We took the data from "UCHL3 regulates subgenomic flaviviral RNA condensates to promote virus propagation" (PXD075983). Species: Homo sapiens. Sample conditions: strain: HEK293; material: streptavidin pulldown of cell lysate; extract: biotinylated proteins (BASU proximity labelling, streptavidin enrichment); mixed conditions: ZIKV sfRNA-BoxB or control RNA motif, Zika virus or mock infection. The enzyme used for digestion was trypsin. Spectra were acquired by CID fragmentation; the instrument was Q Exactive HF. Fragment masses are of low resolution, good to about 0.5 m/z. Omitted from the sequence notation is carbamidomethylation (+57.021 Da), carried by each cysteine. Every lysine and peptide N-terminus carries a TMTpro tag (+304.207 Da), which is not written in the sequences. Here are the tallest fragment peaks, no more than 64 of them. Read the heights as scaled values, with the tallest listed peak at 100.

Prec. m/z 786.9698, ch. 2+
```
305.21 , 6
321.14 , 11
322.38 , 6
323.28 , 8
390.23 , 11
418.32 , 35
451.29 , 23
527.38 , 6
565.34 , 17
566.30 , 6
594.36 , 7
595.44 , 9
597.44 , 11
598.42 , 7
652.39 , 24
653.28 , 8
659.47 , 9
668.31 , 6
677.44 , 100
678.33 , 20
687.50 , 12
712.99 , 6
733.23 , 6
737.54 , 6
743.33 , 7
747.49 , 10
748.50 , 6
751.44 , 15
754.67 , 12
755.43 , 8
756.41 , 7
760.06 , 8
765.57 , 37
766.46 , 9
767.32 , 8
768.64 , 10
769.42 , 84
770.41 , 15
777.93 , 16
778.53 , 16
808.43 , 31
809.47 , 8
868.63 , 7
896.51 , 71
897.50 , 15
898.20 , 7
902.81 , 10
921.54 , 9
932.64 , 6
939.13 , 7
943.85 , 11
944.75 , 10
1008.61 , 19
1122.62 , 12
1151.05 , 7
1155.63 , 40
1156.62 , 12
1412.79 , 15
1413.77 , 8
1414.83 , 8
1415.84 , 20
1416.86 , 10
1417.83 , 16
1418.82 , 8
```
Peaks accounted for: 390.23 (a1), 418.32 (b1), 451.29 (y1), 565.34 (b2), 566.30 (b2 13C), 652.39 (b3), 653.28 (b3 13C), 659.47 (y3-18), 677.44 (y3), 678.33 (y3 13C), 737.54 (a4), 747.49 (b4-18), 748.50 (b4-18 13C), 765.57 (b4), 766.46 (b4 13C), 777.93 (precursor-18^2), 808.43 (y4), 809.47 (y4 13C), 896.51 (b5), 897.50 (b5 13C), 921.54 (y5), 1008.61 (y6), 1122.62 (b7), 1155.63 (y7), 1156.62 (y7 13C)
Sequences that fit:
1. IFSLMPEK [0.99]
Modified residues: only the fixed ones
Molecular formula: C61[13C]14H123N11[15N]4O18S
Calculated monoisotopic mass: 1571.9242 Da
Precursor error: +0.5 ppm
Backbone bonds with an ion: 6 of 7
Protein's organism: Homo sapiens
Neutral mass: 1571.925 Da
Order not fixed by the main ion series: P6-E7